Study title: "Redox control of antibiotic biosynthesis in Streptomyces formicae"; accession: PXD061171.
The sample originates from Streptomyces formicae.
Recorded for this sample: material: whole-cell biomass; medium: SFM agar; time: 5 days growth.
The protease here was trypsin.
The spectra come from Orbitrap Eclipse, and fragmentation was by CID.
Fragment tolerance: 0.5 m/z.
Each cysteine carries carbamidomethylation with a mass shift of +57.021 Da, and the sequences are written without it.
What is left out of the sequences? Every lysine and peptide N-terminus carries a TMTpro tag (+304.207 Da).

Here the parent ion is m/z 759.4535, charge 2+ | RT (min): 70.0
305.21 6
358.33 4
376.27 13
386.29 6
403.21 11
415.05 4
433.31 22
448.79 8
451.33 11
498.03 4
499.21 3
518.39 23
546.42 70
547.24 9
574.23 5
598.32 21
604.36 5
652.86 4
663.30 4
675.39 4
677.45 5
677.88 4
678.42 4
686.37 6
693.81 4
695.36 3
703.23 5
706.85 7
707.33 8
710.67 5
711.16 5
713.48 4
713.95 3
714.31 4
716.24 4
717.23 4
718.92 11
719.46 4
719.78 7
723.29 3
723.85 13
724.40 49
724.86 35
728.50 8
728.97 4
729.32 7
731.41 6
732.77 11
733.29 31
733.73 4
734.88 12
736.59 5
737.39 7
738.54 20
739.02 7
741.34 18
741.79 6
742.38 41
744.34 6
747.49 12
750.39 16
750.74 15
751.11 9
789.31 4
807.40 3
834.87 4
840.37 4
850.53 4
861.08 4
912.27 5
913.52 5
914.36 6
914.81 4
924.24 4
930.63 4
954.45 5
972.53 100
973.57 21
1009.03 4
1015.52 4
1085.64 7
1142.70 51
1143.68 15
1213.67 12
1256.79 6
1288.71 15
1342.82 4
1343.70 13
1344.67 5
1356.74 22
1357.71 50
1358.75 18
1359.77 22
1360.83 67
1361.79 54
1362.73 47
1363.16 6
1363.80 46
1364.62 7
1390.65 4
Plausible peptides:
#1 AGLPLSATQLSR | 0.80
#2 AGLPISATQLSR | 0.15
Peak identities, taking the likeliest candidate: y3-NH3 at 358.33; b1 at 376.27; b2 at 433.31; a3 at 518.39; b3 at 546.42; b3 M+1 at 547.24; y5 at 604.36; y6 at 675.39; a5 at 728.50; b5-H2O at 738.54; y7-H2O at 744.34; precursor-H2O++ at 750.39; y9 at 972.53; y9 M+1 at 973.57; y10 at 1085.64; y11 at 1142.70; b10 at 1256.79; b11 at 1343.70; b11 M+1 at 1344.67